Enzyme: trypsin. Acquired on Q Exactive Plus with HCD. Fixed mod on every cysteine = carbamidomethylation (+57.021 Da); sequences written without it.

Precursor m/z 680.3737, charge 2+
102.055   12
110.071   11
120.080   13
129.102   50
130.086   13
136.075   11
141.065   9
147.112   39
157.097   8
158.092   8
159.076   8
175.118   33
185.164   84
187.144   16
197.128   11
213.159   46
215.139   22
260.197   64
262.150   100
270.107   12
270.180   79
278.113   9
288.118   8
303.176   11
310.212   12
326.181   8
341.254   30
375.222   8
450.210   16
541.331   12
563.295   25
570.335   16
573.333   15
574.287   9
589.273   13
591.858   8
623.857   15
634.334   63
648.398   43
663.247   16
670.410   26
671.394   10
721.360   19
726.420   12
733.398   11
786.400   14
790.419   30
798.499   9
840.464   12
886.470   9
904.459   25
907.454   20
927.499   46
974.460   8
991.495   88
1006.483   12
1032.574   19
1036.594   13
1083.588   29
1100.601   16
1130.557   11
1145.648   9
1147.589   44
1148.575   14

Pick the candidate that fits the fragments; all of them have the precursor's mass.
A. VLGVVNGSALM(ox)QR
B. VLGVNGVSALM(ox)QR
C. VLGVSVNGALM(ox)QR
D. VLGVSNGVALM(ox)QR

It is D, VLGVSNGVALM(ox)QR. Series b and y, matched ions: 12 for A, 12 for B, 12 for C and 14 for D.

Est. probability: 0.99
Fragment annotation: {"129.102": "internal GV-CO", "157.097": "internal GV", "158.092": "y1-NH3", "175.118": "y1", "185.164": "a2", "213.159": "b2", "270.180": "b3", "303.176": "y2", "450.210": "y3", "563.295": "y4", "570.335": "y5-CH4SO", "574.287": "y11++", "634.334": "y5", "726.420": "b8", "733.398": "y6", "790.419": "y7", "840.464": "y8-CH4SO", "904.459": "y8", "927.499": "y9-CH4SO", "974.460": "y9-NH3", "991.495": "y9", "1083.588": "y11-CH4SO", "1130.557": "y11-NH3", "1147.589": "y11"}